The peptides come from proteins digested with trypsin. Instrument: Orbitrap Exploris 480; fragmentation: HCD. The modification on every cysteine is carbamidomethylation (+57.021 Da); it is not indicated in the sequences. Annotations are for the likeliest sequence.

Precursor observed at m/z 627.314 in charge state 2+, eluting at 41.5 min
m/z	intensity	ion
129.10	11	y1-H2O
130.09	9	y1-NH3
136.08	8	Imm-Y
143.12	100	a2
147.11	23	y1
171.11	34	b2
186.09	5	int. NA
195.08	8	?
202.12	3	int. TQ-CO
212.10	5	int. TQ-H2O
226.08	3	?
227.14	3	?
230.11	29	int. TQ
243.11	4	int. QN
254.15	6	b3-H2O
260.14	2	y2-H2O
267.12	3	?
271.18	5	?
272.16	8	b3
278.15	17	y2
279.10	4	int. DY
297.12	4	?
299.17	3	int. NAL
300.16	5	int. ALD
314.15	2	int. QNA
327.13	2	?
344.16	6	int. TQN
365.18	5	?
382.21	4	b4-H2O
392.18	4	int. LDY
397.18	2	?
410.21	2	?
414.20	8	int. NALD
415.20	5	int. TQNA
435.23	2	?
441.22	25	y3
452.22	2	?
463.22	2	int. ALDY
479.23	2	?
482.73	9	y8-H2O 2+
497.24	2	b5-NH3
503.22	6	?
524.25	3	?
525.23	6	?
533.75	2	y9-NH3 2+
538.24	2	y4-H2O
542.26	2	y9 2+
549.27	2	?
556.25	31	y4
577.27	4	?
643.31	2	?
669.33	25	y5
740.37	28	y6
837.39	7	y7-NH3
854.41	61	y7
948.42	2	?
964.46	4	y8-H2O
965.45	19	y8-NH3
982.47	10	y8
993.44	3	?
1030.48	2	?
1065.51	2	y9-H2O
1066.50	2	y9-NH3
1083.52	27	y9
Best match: GITQNALDYMK
Certainty: secure
Modifications: none
Monoisotopic mass: 1252.6122 Da
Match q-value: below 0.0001